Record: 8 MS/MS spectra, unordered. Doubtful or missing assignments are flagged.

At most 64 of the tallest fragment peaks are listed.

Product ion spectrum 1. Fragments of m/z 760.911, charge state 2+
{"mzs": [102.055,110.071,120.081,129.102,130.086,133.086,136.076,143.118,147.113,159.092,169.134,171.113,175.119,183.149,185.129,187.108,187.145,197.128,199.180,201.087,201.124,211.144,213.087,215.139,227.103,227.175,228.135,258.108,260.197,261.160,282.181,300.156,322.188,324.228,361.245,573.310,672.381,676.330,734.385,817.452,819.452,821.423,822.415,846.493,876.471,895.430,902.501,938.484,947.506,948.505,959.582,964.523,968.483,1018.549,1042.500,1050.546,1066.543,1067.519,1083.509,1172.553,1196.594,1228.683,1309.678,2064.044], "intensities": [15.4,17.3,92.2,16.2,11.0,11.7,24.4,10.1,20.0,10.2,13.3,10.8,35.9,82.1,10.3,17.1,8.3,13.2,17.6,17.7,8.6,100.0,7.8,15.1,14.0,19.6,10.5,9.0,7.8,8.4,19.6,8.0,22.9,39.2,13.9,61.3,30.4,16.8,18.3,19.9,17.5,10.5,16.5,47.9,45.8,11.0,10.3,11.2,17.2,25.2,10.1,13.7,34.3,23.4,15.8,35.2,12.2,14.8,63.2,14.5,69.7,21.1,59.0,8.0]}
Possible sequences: {"TIQVMDIHEIPKP": "less likely", "PIIEM[+15.9949]TIPTVFDK via the M+1 peak": "less likely"}
Measured neutral mass: 1519.807 Da
Assignments (best match):
573.310: b5+
948.505: y8+
110.071: imm H
102.055: imm E
215.139: b2+
1067.519: b9+
197.128: b2-H2O+
938.484: b8+
187.145: a2+

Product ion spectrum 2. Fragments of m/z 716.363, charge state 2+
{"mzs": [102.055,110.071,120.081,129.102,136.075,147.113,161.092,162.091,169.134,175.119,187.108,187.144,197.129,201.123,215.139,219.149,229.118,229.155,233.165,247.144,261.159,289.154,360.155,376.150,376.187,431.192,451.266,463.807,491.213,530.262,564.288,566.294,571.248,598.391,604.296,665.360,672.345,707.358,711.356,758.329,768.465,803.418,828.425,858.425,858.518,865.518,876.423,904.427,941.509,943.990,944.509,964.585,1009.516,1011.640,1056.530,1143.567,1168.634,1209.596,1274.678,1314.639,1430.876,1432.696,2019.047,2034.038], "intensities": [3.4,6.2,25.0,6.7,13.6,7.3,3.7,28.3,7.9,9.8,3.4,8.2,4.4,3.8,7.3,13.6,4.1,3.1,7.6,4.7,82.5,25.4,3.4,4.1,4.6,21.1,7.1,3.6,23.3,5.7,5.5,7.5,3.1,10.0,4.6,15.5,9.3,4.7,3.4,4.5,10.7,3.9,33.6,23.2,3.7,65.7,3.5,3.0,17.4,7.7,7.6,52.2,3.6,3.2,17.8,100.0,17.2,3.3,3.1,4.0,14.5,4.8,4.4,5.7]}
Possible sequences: {"[+26.0157]-VYSDLYVDYLR": "more likely than not"}
Measured neutral mass: 1430.711 Da
Assignments:
1143.567: y9+
261.159: a2+
828.425: y6+
289.154: b2+
491.213: b4+
1056.530: y8+
941.509: y7+
665.360: y5+
136.075: imm Y
175.119: y1+
566.294: y4+
451.266: y3+
707.358: p-H2O++
604.296: b5+
376.187: b3+
229.118: internal DL
201.123: internal DL-CO

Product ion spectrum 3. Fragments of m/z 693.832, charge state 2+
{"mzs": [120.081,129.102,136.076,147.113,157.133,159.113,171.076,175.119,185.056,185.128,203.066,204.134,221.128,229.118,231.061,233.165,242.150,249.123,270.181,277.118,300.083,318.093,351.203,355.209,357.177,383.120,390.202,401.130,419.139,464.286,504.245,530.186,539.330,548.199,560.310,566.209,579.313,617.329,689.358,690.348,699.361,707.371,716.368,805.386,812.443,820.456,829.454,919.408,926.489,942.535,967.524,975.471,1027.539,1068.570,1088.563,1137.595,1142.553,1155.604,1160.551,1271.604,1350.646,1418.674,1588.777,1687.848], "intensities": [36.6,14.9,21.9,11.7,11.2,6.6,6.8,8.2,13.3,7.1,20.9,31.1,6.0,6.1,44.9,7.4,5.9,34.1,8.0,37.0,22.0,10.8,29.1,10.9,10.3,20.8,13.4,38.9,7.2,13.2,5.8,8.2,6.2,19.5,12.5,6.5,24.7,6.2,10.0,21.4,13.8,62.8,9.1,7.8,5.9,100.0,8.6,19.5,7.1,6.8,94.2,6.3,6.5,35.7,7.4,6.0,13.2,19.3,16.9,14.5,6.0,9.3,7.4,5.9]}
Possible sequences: {"DDSTFIQDLFGK via the M+1 peak": "almost certain"}
Measured neutral mass: 1385.649 Da (M+1 peak)
Assignments:
820.456: y7+
967.524: y8+
707.371: y6+
231.061: b2+
401.130: b4-H2O+
120.081: imm F
1068.570: y9+
249.123: internal TF
204.134: y2+
351.203: y3+
579.313: y5+
300.083: b3-H2O+
690.348: y6-NH3+
203.066: a2+
548.199: b5-H2O+
1155.604: y10+
129.102: y1-H2O+
464.286: y4+
147.113: y1+
318.093: b3+
357.177: internal IQD
689.358: y6-H2O+
419.139: b4+
566.209: b5+
229.118: internal DL
1137.595: y10-H2O+
221.128: internal TF-CO
242.150: internal IQ
504.245: internal FIQD

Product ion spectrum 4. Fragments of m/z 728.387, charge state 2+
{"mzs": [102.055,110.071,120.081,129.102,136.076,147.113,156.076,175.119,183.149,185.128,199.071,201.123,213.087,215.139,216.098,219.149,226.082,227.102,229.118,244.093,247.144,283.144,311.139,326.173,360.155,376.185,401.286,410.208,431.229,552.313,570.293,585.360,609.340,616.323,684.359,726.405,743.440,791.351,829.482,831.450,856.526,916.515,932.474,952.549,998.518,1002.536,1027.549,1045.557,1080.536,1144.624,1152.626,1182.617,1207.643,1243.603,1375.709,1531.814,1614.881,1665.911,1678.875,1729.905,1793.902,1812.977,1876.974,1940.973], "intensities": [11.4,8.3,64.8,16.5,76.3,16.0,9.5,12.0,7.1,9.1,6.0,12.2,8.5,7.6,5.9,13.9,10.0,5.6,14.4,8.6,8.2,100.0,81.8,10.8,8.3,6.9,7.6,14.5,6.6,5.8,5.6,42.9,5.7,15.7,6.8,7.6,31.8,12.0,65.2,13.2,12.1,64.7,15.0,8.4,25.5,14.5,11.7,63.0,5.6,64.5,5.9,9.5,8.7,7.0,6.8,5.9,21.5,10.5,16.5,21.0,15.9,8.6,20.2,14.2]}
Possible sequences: {"YFVESPFPEVLK via the M+1 peak": "almost certain"}
Measured neutral mass: 1454.759 Da (M+1 peak)
Assignments:
283.144: a2+
311.139: b2+
136.076: imm Y
829.482: y7+
120.081: imm F
916.515: y8+
1144.624: y10+
1045.557: y9+
585.360: y5+
129.102: y1-H2O+
147.113: y1+
410.208: b3+
229.118: internal VE
219.149: internal FV-CO
201.123: internal VE-CO
1027.549: y9-H2O+
102.055: imm E
326.173: internal PEV
247.144: internal FV
376.185: internal FVE
570.293: internal PFPEV
227.102: internal PE

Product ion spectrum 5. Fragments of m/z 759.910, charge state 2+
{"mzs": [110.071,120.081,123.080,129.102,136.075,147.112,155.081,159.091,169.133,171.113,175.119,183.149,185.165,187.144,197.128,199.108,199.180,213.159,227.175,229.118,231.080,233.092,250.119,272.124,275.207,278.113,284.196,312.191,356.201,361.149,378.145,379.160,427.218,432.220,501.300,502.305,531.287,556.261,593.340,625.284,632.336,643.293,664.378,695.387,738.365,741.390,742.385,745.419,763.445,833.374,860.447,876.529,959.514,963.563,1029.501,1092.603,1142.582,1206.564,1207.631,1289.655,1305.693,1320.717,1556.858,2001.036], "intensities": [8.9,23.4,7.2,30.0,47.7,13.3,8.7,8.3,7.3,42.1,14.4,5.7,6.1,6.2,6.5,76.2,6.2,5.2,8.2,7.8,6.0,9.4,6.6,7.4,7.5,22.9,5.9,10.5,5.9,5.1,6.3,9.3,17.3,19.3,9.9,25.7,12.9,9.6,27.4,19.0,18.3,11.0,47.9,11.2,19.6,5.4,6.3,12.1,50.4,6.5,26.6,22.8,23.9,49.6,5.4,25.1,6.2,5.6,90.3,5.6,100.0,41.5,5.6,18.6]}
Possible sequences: {"[+26.0157]-TAIDESLVAGFTIR": "more likely than not"}
Measured neutral mass: 1517.805 Da
Assignments:
1207.631: y11+
199.108: b2+
763.445: y7+
963.563: y9+
664.378: y6+
171.113: a2+
1320.717: y12+
593.340: y5+
1092.603: y10+
120.081: imm F
876.529: y8+
738.365: b7-H2O+
625.284: b6-H2O+
427.218: b4+
175.119: y1+
643.293: b6+
312.191: b3+
556.261: b5+
229.118: internal ID
185.165: internal LV-CO
284.196: a3+
213.159: internal LV

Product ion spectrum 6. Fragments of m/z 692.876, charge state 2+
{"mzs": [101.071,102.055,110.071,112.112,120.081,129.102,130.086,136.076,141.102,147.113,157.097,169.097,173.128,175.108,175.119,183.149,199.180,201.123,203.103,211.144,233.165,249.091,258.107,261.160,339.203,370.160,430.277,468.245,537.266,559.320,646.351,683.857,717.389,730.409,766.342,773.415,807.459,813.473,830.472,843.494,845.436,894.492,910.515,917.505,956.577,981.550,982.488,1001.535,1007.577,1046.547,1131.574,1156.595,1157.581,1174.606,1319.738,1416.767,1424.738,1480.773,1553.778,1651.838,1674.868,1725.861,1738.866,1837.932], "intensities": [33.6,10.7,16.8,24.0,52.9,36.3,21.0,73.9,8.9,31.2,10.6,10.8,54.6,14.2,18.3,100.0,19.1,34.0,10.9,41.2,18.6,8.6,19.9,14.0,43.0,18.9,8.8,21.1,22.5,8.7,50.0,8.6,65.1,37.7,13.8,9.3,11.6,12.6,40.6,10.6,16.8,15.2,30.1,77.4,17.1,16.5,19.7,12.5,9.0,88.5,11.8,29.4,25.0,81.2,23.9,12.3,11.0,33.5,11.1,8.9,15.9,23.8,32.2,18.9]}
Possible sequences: {"[+26.0157]-ALQESLASELAAR": "more likely than not"}
Measured neutral mass: 1383.737 Da
Assignments:
183.149: a2+
1046.547: y10+
1174.606: y11+
917.505: y9+
717.389: y7+
173.128: internal SL-CO
646.351: y6+
339.203: b3+
211.144: b2+
830.472: y8+
201.123: internal SL
101.071: imm Q
1156.595: y11-H2O+
1157.581: y11-NH3+
537.266: b5-H2O+
468.245: b4+
258.107: internal QE
175.119: y1+
102.055: imm E
430.277: y4+
559.320: y5+

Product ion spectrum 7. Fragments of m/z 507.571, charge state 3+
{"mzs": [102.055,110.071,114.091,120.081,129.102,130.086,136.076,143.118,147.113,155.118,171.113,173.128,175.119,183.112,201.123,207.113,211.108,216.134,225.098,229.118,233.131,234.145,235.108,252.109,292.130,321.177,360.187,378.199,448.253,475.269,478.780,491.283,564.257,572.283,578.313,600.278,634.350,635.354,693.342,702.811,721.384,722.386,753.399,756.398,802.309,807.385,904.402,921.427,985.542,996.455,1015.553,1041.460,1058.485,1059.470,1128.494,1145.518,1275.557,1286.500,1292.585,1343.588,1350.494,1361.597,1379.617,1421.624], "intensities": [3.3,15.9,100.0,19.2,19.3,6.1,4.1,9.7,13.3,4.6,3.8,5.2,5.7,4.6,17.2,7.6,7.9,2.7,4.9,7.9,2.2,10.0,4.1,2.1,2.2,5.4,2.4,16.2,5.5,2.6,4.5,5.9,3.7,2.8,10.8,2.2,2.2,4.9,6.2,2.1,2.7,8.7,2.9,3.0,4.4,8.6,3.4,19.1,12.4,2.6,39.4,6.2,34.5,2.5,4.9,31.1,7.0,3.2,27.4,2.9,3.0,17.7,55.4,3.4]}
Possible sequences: {"[+42.0106]-VSFSHNNDSLGSSK": "highly likely"}
Measured neutral mass: 1519.691 Da
Assignments:
114.091: a1+
1379.617: y13+
1058.485: y10+
1145.518: y11+
1292.585: y12+
129.102: y1-H2O+
120.081: imm F
921.427: y9+
1361.597: y13-H2O+
201.123: a2+
378.199: y4+
110.071: imm H
147.113: y1+
578.313: y6+
234.145: y2+
143.118: internal LG-CO
807.385: y8+
229.118: b2+
211.108: b2-H2O+
207.113: internal SF-CO
1275.557: y12-NH3+
693.342: y7+
1041.460: y10-NH3+
130.086: y1-NH3+
491.283: y5+
321.177: y3+
1128.494: y11-NH3+
225.098: internal SH
235.108: internal SF
171.113: internal LG
564.257: y11-H2O++
904.402: y9-NH3+
572.283: a5+
216.134: y2-H2O+
360.187: y4-H2O+
600.278: b5+
252.109: internal HN

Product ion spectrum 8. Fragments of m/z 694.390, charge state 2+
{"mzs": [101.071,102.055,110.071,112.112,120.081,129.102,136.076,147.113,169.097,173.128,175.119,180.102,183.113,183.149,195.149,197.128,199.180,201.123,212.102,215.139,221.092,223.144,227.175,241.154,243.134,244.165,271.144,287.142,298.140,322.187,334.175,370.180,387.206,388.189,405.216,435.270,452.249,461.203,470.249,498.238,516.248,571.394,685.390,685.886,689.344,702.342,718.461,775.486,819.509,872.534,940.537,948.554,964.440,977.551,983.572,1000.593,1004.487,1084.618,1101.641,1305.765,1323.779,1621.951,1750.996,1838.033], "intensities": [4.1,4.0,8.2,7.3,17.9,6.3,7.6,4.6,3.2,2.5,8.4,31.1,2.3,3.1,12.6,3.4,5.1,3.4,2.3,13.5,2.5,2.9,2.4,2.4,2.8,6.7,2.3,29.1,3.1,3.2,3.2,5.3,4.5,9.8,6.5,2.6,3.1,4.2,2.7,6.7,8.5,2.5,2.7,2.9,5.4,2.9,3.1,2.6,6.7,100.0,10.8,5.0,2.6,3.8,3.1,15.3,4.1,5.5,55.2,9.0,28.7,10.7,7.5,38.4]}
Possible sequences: {"[+42.0106]-IMTQPINLIFR": "more likely than not"}
Measured neutral mass: 1386.765 Da
Assignments:
872.534: y7+
1101.641: y9+
287.142: b2+
120.081: imm F
1000.593: y8+
388.189: b3+
516.248: b4+
175.119: y1+
498.238: b4-H2O+
1084.618: y9-NH3+
370.180: b3-H2O+
199.180: internal LI-CO
101.071: imm Q
322.187: y2+
983.572: y8-NH3+
685.886: p-H2O++ isotope
685.390: p-H2O++
435.270: y3+
775.486: y6+
227.175: internal LI

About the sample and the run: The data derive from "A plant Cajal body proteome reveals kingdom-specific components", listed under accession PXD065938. Origin (species): Nicotiana benthamiana. The sample was digested using trypsin. Fragments with a clear isotope pattern were recalculated as singly charged ions.